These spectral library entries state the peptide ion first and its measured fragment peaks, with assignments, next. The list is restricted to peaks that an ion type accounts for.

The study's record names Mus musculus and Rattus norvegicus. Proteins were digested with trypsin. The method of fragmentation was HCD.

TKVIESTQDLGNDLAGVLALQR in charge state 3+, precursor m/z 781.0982
756.48 : 100.0 y7
827.52 : 89.7 y8
600.39 : 56.7 y5
487.30 : 31.7 y4
175.12 : 29.9 y1
101.07 : 24.9 Q immonium
102.06 : 24.4 E immonium
1002.52 : 19.0 b9
940.60 : 17.7 y9
941.49 : 15.9 y18-H2O++
416.26 : 15.2 y3
230.15 : 14.1 b2
442.30 : 13.9 b4
701.35 : 11.3 b13++
699.45 : 10.8 y6
Est. probability: 0.99

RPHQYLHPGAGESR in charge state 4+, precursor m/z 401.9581
110.07 : 100.0 H immonium
576.28 : 54.2 y6
254.16 : 36.3 b2
673.33 : 26.3 y7
337.17 : 22.9 y7++
262.15 : 19.2 y2
519.25 : 17.9 y5
795.43 : 16.9 b6
175.12 : 16.1 y1
767.43 : 16.0 a6
136.08 : 14.2 Y immonium
155.08 : 10.5 internal PG
448.22 : 9.8 y4
682.35 : 8.6 b5
158.09 : 7.0 y1-NH3
187.11 : 6.6 b3-H2O++
226.12 : 6.2 internal PGA
341.68 : 5.9 b5++
266.13 : 5.8 internal HQ
101.07 : 5.7 Q immonium
373.21 : 5.3 b3-H2O
127.09 : 4.8 internal PG-CO
260.15 : 4.7 b4++
466.75 : 4.0 b7++
391.22 : 3.3 b3
429.19 : 3.1 internal HQY
112.09 : 3.0 R-NH3 immonium
396.70 : 3.0 y8-H2O++
Est. probability: 0.99

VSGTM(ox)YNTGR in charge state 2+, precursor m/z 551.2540
610.30 : 100.0 y5
851.41 : 72.6 y8-CH4SO
159.11 : 62.5 a2
333.19 : 59.6 y3
447.24 : 48.8 y4
757.33 : 44.4 y6
915.40 : 41.0 y8
187.11 : 38.6 b2
492.72 : 36.6 y9-H2O++
1002.43 : 32.6 y9
449.20 : 32.4 y8-H2O++
175.12 : 31.9 y1
693.33 : 28.8 y6-CH4SO
379.17 : 23.9 y6++
232.14 : 20.2 y2
226.12 : 18.6 b3-H2O
794.38 : 12.8 y7-CH4SO
327.17 : 12.2 b4-H2O
Est. probability: 0.99